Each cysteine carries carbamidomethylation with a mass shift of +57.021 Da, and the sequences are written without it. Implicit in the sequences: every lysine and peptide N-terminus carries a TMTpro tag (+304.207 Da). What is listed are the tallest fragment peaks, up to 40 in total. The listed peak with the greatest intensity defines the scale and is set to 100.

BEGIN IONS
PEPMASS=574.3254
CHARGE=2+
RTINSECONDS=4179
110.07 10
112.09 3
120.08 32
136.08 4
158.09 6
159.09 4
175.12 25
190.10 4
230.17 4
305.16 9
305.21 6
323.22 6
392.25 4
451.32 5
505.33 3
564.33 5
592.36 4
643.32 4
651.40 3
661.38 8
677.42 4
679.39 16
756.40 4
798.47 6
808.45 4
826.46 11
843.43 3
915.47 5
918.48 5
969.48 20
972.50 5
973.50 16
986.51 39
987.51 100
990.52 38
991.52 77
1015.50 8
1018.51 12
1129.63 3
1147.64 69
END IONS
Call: SLSSFFR (99%)
Mods: only the fixed ones | Elemental formula: C47[13C]7H83N11[15N]2O14 | Mass error: +0.4 ppm | Explained intensity: 36% | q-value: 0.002 | Observed mass: 1146.636 Da | Order taken from the database: none
Peak annotations: 112.09: immonium R-17, 120.08: immonium F, 158.09: y1-17, 175.12: y1, 305.16: y2-17, 305.21: intact tag, 392.25: b1, 505.33: b2, 592.36: b3, 643.32: y5, 651.40: a4, 661.38: b4-18, 679.39: b4, 756.40: y6, 798.47: a5, 808.45: b5-18, 826.46: b5, 1147.64: precursor

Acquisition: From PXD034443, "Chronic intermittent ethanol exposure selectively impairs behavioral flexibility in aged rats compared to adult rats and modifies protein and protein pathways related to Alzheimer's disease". Species sampled: Rattus norvegicus. The peptides result from digestion with trypsin. The mass spectrometer used for acquisition was Q Exactive HF.